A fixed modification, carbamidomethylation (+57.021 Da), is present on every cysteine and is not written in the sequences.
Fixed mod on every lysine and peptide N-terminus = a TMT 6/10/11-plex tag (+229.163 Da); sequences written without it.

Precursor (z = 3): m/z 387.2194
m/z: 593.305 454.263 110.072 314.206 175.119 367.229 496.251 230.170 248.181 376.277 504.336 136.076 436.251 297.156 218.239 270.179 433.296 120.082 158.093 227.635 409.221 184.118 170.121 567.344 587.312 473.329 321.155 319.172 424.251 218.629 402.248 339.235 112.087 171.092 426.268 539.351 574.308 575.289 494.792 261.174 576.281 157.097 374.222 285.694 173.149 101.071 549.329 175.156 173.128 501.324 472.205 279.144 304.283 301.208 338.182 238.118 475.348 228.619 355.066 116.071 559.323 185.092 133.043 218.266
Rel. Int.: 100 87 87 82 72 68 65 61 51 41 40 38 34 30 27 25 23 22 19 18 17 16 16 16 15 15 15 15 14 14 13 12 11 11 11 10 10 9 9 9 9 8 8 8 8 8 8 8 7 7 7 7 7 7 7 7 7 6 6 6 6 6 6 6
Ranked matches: {"HSLPSAYR": "99%"}
Monoisotopic mass: 1158.6348 Da
Intensity explained: 60%
Bond coverage: 7 of 7
Observed mass: 1158.636 Da
What each peak is:
ion	m/z
y1 +R	175.119
y2 +Y	338.182
y3 +A	409.221
y4 +S	496.251
y5 +P	593.305
y5++	297.156
b1 +H	367.229
b1++	184.118
b2 +S	454.263
b2++	227.635
b3 +L	567.344
y1-NH3	158.093
y2-NH3	321.155
y5-H2O	575.289
y5-NH3	576.281
b2-H2O	436.251
b2-H2O++	218.629
b3-H2O	549.329
a1	339.235
a2	426.268
a3	539.351
internal PS-CO	157.097
internal PS	185.092
imm H	110.072
imm R-NH3	112.087
imm Y	136.076
cleaved tag	230.170

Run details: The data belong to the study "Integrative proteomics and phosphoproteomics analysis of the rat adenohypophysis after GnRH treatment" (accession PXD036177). The sample originates from Rattus norvegicus. Sample conditions: material: adenohypophysis; multiplexed conditions: negative control and GnRH (gonadorelin) treated. Proteins were cut into peptides with trypsin. Precursors were fragmented using HCD; instrument: Q Exactive HF.